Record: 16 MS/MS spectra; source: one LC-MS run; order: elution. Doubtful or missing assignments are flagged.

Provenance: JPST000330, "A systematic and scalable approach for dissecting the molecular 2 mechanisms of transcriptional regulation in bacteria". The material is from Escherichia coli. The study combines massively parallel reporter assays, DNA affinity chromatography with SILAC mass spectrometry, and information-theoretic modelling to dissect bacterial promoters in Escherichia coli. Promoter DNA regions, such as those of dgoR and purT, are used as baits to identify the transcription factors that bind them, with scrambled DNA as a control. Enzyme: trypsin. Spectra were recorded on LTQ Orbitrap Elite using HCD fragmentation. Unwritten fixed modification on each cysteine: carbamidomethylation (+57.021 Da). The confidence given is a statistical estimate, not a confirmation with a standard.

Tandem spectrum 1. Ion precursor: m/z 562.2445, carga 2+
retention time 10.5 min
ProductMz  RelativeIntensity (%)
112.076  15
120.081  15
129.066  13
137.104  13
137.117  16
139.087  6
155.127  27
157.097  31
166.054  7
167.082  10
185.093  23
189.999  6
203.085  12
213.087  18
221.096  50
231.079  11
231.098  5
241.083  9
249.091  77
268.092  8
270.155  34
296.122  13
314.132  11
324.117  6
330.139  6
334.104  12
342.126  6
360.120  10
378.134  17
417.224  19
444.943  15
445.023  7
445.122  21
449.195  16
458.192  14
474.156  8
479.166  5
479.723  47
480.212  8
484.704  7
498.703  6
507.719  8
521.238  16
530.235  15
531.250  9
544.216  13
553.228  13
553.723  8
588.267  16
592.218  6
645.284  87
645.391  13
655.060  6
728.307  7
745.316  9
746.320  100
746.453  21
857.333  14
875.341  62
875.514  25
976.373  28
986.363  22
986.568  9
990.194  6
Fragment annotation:
ion	m/z
immonium F	120.081
y1-H2O	137.117
y1	155.127
b2-CH4SO	185.093
a2	221.096
b2-H2O	231.079
b2	249.091
y2	270.155
b3-CH4SO	314.132
TGGN internal	330.139
b3-H2O	360.120
b3	378.134
y3	417.224
y9-H2O++	479.723
y9-NH3++	480.212
Proposed peptide: M(+15.99)TETGGNFDK(+8.01)
Probability correct: 0.99
Alternatives: n/a
Modified residues: oxidation on M1 and a heavy SILAC label on K10
Observed mass: 1122.474 Da

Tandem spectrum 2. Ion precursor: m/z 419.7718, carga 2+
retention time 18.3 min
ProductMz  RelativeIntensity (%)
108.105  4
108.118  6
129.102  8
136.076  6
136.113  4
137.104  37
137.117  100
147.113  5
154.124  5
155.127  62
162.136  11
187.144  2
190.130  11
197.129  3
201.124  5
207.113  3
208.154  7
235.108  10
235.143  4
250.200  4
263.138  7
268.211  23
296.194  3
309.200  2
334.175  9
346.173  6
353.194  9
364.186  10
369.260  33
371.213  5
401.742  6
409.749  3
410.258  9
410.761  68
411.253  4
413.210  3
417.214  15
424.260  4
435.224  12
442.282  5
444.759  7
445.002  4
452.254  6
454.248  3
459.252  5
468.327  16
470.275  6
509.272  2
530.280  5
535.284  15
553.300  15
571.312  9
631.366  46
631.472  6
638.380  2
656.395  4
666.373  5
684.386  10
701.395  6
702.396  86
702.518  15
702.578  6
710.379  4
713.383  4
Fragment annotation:
ion	m/z
immonium Y	136.076
y1-H2O	137.117
y1	155.127
b2	208.154
y2-H2O	250.200
y2	268.211
AYV internal	334.175
YVT-H2O internal	346.173
YVT internal	364.186
y3	369.260
b3	371.213
parent-NH3++	411.253
AYVT internal	435.224
y4	468.327
Proposed peptide: K(+8.01)AYVTLK(+8.01)
Probability correct: 0.98
Alternatives: n/a
Modified residues: a heavy SILAC label on K1 and a heavy SILAC label on K7
Observed mass: 837.529 Da

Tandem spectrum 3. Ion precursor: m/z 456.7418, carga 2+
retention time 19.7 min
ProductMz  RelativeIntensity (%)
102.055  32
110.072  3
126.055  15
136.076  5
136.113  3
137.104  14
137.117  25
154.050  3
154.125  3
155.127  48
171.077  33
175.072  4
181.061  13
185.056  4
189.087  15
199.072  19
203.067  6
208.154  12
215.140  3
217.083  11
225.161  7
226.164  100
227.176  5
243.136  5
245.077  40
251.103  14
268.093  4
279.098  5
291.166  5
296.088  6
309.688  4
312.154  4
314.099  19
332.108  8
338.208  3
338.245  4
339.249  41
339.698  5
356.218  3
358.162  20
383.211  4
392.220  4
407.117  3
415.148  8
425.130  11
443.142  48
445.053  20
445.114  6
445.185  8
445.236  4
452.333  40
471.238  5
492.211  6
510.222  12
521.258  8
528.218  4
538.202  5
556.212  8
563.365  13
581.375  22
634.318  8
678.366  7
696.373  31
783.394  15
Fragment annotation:
ion	m/z
a1	102.055
y1-H2O	137.117
y1	155.127
SD-CO internal	175.072
SD-H2O internal	185.056
a2	189.087
b2-H2O	199.072
SD internal	203.067
y2-H2O	208.154
EL-CO internal	215.140
b2	217.083
y2	226.164
LI internal	227.176
EL internal	243.136
DE internal	245.077
b3-H2O	314.099
b3	332.108
ELI-H2O internal	338.208
y3	339.249
y6-H2O++	339.698
ELI internal	356.218
DEL internal	358.162
y7++	392.220
b4-H2O	443.142
y4	452.333
DELI internal	471.238
y5-H2O	563.365
y5	581.375
Proposed peptide: ESDELIAK(+8.01)
Probability correct: 0.99
Alternatives: n/a
Modified residues: a heavy SILAC label on K8
Observed mass: 911.469 Da

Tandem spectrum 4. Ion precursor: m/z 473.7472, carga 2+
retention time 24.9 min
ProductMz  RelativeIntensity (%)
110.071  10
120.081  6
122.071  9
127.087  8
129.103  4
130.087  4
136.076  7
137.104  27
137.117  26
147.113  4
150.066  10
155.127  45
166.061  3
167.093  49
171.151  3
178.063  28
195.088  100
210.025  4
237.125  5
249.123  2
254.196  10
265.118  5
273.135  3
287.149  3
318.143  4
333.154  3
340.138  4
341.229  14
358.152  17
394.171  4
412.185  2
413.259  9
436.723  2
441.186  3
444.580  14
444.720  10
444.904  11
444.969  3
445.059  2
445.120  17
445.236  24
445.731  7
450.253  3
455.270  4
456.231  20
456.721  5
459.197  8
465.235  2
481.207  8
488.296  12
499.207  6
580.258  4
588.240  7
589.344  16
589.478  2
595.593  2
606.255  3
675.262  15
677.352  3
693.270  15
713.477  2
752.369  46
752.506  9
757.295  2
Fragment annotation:
ion	m/z
immonium H	110.071
immonium F	120.081
immonium Y	136.076
y1-H2O	137.117
y1	155.127
a2	167.093
b2	195.088
YT-CO internal	237.125
TF internal	249.123
y2	254.196
YT internal	265.118
b3-H2O	340.138
y3	341.229
b3	358.152
YTF-H2O internal	394.171
YTF internal	412.185
y7-NH3++	436.723
b4-H2O	441.186
y7++	445.236
y7++ M+1	445.731
b4	459.197
parent-NH3++	465.235
y4	488.296
y5	589.344
Proposed peptide: GHYTFSVK(+8.01)
Probability correct: 0.99
Alternatives: n/a
Modified residues: a heavy SILAC label on K8
Observed mass: 945.480 Da

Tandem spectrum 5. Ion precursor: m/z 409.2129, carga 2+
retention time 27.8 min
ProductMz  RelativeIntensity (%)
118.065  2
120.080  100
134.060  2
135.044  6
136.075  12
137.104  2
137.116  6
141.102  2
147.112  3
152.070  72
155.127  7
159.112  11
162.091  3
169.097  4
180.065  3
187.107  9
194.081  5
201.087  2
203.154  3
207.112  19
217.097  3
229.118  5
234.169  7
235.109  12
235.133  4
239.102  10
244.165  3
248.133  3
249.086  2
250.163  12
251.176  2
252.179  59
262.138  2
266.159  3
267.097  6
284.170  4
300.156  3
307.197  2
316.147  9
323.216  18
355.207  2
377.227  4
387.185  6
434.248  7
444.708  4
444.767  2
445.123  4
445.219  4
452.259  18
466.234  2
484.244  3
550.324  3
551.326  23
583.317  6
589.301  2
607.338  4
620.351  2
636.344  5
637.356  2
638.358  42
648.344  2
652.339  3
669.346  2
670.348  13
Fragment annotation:
ion	m/z
immonium Y	136.075
y1-H2O	137.116
y1	155.127
a2	207.112
b2-H2O	217.097
b2	235.109
y2-H2O	266.159
y2	284.170
y3	355.207
y5	583.317
y6-H2O	636.344
y6-H2O M+1	637.356
Proposed peptide: YAIDAEK(+8.01)
Probability correct: 0.80
Alternatives: other [0.20]
Observed mass: 816.411 Da

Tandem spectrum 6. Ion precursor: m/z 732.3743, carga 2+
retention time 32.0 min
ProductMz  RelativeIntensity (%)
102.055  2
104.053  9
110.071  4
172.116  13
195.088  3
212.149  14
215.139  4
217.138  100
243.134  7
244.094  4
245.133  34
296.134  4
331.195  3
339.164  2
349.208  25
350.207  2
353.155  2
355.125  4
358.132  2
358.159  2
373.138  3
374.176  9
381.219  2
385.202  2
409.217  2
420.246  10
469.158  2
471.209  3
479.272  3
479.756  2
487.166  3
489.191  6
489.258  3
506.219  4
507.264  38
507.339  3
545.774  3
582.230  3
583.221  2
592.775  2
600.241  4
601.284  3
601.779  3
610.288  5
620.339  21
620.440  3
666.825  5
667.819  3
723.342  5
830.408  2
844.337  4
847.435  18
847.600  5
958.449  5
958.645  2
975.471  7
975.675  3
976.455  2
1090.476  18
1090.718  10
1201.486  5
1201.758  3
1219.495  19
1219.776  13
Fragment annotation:
ion	m/z
immonium E	102.055
immonium M	104.053
immonium H	110.071
HG internal	195.088
y2	212.149
LE-CO internal	215.139
a2	217.138
LE internal	243.134
DQ internal	244.094
b2	245.133
SAH internal	296.134
y3-H2O	331.195
y3	349.208
y3 M+1	350.207
SAHG internal	353.155
EDQ-H2O internal	355.125
DQN internal	358.132
LED internal	358.159
EDQ internal	373.138
b3	374.176
ISAH internal	409.217
y4	420.246
b4-H2O	471.209
y9-H2O++	479.272
y9-NH3++	479.756
EDQN internal	487.166
b4	489.191
y5-H2O	489.258
y5	507.264
y10++	545.774
b5-NH3	600.241
y11-H2O++	601.284
y11-NH3++	601.779
y11++	610.288
y6	620.339
y12++	666.825
parent-H2O++	723.342
Proposed peptide: MLEDQNLISAHGK(+8.01)
Probability correct: 0.99
Alternatives: n/a
Modified residues: a heavy SILAC label on K13
Observed mass: 1462.734 Da

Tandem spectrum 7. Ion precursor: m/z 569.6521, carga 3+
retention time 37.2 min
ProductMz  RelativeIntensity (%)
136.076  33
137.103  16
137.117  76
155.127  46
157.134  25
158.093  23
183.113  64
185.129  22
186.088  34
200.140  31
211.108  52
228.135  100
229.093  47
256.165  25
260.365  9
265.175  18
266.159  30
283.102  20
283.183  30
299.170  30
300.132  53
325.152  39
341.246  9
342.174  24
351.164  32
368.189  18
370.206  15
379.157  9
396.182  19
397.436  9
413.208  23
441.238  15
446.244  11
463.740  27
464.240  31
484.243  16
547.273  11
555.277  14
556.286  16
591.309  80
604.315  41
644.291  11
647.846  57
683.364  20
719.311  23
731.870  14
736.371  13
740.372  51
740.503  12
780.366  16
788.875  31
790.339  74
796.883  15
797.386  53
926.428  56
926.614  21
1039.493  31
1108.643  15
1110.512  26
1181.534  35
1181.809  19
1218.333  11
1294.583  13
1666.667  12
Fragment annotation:
ion	m/z
immonium Y	136.076
y1-H2O	137.117
y1	155.127
a2	200.140
b2-NH3	211.108
b2	228.135
ALA internal	256.165
y2-H2O	265.175
y2-NH3	266.159
y2	283.183
NAL internal	299.170
NNA internal	300.132
b3-NH3	325.152
b3	342.174
y6-H2O++	351.164
NALA internal	370.206
b4-NH3	396.182
b4	413.208
y3	446.244
y8++	463.740
y8++ M+1	464.240
y4	547.273
y11++	591.309
y5	604.315
y12++	647.846
y13++	683.364
y6	719.311
y14-NH3++	731.870
Proposed peptide: LNNALAAIK(+8.01)ADGTYQK(+8.01)
Probability correct: 0.99
Alternatives: n/a
Modified residues: a heavy SILAC label on K9 and a heavy SILAC label on K16
Observed mass: 1705.934 Da

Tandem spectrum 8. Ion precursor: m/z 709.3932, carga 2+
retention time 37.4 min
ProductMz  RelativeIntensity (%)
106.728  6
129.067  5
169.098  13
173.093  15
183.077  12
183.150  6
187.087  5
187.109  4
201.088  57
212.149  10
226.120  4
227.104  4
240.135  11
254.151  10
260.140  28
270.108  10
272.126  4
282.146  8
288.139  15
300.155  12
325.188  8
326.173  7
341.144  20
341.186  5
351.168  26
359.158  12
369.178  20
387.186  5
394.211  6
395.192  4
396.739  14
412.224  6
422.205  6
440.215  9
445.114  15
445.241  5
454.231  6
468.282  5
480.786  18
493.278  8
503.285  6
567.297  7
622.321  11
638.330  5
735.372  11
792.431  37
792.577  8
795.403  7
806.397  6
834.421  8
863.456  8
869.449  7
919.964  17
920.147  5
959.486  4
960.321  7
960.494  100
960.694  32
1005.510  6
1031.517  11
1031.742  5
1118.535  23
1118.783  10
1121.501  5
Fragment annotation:
ion	m/z
a2	173.093
b2-H2O	183.077
b2	201.088
APA internal	240.135
b3-H2O	282.146
b3	300.155
PQV internal	325.188
b4-H2O	369.178
b4	387.186
PAPQ internal	394.211
y7++	396.739
b5-H2O	440.215
PQVE internal	454.231
y4	468.282
y9++	480.786
PAPQV internal	493.278
PAPQVE internal	622.321
Proposed peptide: EAVSAPAPQVELAK(+8.01)
Probability correct: 0.90
Alternatives: n/a
Modified residues: a heavy SILAC label on K14
Observed mass: 1416.772 Da

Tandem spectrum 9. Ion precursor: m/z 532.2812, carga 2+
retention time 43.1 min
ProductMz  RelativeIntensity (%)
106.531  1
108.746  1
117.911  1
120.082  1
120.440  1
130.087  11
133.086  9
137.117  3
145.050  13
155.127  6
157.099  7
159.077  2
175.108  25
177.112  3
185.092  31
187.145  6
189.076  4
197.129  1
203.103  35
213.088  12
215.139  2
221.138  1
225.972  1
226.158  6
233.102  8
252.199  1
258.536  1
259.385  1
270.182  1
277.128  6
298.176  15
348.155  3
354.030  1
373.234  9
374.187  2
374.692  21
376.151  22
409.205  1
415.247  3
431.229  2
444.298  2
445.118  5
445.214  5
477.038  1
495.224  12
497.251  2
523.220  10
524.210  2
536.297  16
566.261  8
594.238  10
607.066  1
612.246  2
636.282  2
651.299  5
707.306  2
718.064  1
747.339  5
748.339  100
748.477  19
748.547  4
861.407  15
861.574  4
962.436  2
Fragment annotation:
ion	m/z
immonium F	120.082
y1-H2O	137.117
y1	155.127
a2	175.108
b2-H2O	185.092
b2	203.103
b3-H2O	298.176
y3	373.234
y6++	374.692
PDY internal	376.151
y7++	431.229
PDYF internal	523.220
y4	536.297
Proposed peptide: TTIPDYFAK(+8.01)
Probability correct: 0.99
Alternatives: n/a
Modified residues: a heavy SILAC label on K9
Observed mass: 1062.548 Da

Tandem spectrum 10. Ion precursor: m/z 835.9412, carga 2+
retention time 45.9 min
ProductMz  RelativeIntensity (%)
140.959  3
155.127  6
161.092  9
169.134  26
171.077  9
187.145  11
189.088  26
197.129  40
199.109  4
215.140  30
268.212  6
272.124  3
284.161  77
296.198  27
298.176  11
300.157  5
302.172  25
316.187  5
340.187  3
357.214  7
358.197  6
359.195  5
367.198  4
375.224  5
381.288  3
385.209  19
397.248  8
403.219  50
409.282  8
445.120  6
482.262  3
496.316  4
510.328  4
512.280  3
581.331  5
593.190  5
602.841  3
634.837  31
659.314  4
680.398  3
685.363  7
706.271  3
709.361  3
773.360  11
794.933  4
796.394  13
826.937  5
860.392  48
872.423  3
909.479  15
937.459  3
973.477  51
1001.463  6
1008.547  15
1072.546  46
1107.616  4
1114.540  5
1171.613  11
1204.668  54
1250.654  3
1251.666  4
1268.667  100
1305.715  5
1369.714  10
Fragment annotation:
ion	m/z
y1	155.127
a2	161.092
PV-CO internal	169.134
b2-H2O	171.077
TL-CO internal	187.145
b2	189.088
PV internal	197.129
TP internal	199.109
TL internal	215.140
y2	268.212
b3-H2O	284.161
PVV internal	296.198
TPV internal	298.176
b3	302.172
TLT internal	316.187
a4	375.224
b4-H2O	385.209
TPVV internal	397.248
b4	403.219
PVVI internal	409.282
b5-H2O	482.262
PVVIS internal	496.316
y4	512.280
b6-H2O	581.331
y11-CH4SO++	602.841
y11++	634.837
y5	659.314
b7-H2O	680.398
y12++	685.363
y6-CH4SO	709.361
y6	773.360
y7-CH4SO	796.394
parent-H2O++	826.937
y7	860.392
y8-CH4SO	909.479
y8	973.477
y9-CH4SO	1008.547
y9	1072.546
y10-CH4SO	1107.616
y10	1171.613
y11-CH4SO	1204.668
y11-H2O	1250.654
y11-H2O M+1	1251.666
y11	1268.667
y12-CH4SO	1305.715
y12	1369.714
Proposed peptide: STLTPVVISNM(+15.99)DEIK(+8.01)
Probability correct: 0.99
Alternatives: n/a
Modified residues: oxidation on M11 and a heavy SILAC label on K15
Observed mass: 1669.868 Da

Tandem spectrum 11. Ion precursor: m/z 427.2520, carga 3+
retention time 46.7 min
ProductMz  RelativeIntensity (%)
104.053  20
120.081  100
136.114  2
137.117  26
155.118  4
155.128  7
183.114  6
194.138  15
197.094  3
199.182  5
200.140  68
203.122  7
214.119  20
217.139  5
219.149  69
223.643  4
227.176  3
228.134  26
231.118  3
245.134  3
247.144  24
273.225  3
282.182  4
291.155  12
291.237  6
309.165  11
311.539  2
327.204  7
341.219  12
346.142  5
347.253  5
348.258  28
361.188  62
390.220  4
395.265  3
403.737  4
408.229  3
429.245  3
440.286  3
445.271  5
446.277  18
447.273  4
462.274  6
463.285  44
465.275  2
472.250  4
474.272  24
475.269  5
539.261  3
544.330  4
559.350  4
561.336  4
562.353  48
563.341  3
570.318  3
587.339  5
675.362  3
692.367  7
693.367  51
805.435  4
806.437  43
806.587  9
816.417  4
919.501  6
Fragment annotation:
ion	m/z
immonium M	104.053
immonium F	120.081
y1-H2O	137.117
y1	155.128
GK(+8.01) internal	194.138
IL-CO internal	199.182
NI-CO internal	200.140
MV-CO internal	203.122
VN internal	214.119
LM-CO internal	217.139
a2	219.149
IL internal	227.176
NI internal	228.134
MV internal	231.118
LM internal	245.134
b2	247.144
y2-H2O	273.225
y2	291.237
DGK(+8.01) internal	309.165
VNI internal	327.204
NIL internal	341.219
MVD internal	346.142
y3	348.258
b3	361.188
VDGK(+8.01) internal	408.229
VNIL internal	440.286
y4-H2O	445.271
a4	446.277
a4 M+1	447.273
y4	463.285
b4	474.272
b4 M+1	475.269
y5	562.353
Proposed peptide: FVNILMVDGK(+8.01)K(+8.01)
Probability correct: 0.99
Alternatives: n/a
Modified residues: a heavy SILAC label on K10 and a heavy SILAC label on K11
Observed mass: 1278.734 Da

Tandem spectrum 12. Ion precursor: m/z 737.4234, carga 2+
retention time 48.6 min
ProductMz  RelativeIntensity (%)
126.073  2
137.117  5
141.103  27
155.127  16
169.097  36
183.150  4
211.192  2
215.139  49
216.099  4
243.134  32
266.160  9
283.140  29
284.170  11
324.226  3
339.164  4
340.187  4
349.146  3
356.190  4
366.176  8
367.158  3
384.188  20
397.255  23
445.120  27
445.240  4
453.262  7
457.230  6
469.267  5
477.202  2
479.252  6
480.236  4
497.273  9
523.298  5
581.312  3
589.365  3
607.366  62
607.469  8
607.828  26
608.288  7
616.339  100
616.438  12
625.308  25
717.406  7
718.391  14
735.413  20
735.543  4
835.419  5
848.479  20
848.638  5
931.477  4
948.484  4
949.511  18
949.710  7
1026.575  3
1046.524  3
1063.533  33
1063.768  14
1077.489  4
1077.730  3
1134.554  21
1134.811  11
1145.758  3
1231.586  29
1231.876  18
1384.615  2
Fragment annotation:
ion	m/z
y1-H2O	137.117
y1	155.127
a2	215.139
b2	243.134
y2-H2O	266.160
PAN internal	283.140
y2	284.170
PIL internal	324.226
b3	340.187
PANT internal	384.188
y3	397.255
PANTL internal	497.273
Proposed peptide: LEPANTLQPILEK(+8.01)
Probability correct: 0.80
Alternatives: other [0.20]
Observed mass: 1472.832 Da

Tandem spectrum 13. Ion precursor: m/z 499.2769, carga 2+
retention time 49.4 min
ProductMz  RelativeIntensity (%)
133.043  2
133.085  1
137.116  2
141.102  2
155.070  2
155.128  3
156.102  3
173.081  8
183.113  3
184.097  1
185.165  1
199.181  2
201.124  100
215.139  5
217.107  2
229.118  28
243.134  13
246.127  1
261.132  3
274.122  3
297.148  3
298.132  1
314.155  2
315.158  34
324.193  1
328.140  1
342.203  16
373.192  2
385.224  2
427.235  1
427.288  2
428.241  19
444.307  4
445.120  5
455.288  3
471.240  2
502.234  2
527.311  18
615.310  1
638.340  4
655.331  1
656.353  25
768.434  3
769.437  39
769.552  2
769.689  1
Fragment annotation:
ion	m/z
immonium C(cam)	133.043
y1-H2O	137.116
y1	155.128
a2	201.124
LE-CO internal	215.139
b2	229.118
LE internal	243.134
IC-CO internal	246.127
IC internal	274.122
y2-H2O	297.148
y2-NH3	298.132
y2	315.158
b3-H2O	324.193
b3	342.203
VIC internal	373.192
y6++	385.224
y3	428.241
ILEV internal	455.288
b4	471.240
EVIC internal	502.234
y4	527.311
y5-H2O	638.340
y5	656.353
y6	769.437
Proposed peptide: DILEVICK(+8.01)
Probability correct: 0.99
Alternatives: n/a
Modified residues: a heavy SILAC label on K8
Observed mass: 996.539 Da

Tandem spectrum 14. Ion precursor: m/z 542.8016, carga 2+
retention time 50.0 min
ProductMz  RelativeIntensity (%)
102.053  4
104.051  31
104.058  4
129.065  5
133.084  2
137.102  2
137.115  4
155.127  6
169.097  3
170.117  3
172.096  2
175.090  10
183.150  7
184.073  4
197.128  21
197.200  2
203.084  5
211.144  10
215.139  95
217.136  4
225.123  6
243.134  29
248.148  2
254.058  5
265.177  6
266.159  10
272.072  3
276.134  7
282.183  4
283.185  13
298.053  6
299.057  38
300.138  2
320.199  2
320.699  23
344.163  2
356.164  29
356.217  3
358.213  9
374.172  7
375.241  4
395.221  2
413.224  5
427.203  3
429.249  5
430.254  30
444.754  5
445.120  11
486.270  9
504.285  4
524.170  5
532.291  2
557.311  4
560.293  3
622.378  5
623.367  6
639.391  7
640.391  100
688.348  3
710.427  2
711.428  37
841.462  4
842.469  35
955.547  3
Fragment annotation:
ion	m/z
a1	102.053
immonium M	104.051
y1-H2O	137.115
y1	155.127
AP internal	169.097
MA-CO internal	175.090
PL-CO internal	183.150
MA internal	203.084
PL internal	211.144
a2	215.139
b2-H2O	225.123
b2	243.134
y2-H2O	265.177
y2-NH3	266.159
FQ internal	276.134
APL internal	282.183
y2	283.185
MAP internal	300.138
y5++	320.699
b3-H2O	356.164
y6++	356.217
PLF internal	358.213
b3	374.172
y3-NH3	413.224
b4-H2O	427.203
APLF internal	429.249
y3	430.254
PLFQ internal	486.270
y5-NH3	623.367
y5	640.391
y6	711.428
y7	842.469
y8	955.547
Proposed peptide: EIMAPLFQK(+8.01)
Probability correct: 0.99
Alternatives: n/a
Modified residues: a heavy SILAC label on K9
Observed mass: 1083.589 Da

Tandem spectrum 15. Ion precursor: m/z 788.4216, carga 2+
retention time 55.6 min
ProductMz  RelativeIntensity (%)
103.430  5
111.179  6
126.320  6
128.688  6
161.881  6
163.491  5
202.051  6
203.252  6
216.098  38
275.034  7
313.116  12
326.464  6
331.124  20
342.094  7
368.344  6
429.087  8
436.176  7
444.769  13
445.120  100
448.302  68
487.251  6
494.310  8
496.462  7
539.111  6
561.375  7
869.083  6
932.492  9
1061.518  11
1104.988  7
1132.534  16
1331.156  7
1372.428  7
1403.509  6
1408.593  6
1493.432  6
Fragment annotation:
ion	m/z
b2	216.098
b3-H2O	313.116
b3	331.124
y4	448.302
y5	561.375
Proposed peptide: NTDIAEELELPPVK(+8.01)
Probability correct: 0.90
Alternatives: n/a
Modified residues: a heavy SILAC label on K14
Observed mass: 1574.829 Da

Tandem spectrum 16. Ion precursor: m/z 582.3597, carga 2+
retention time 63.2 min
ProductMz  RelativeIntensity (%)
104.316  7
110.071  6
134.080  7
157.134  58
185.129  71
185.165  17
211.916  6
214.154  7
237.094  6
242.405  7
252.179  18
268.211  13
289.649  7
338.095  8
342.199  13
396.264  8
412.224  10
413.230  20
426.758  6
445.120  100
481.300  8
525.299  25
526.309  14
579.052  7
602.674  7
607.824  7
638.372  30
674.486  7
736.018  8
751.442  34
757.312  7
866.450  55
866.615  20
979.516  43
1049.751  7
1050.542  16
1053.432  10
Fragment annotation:
ion	m/z
a2	157.134
b2	185.129
y2	268.211
LDL internal	342.199
y3	396.264
b4	413.230
y8-H2O++	481.300
y4	525.299
b5	526.309
y5	638.372
y6	751.442
Proposed peptide: LALDLLEQIK(+8.01)
Probability correct: 0.99
Alternatives: n/a
Modified residues: a heavy SILAC label on K10
Observed mass: 1162.705 Da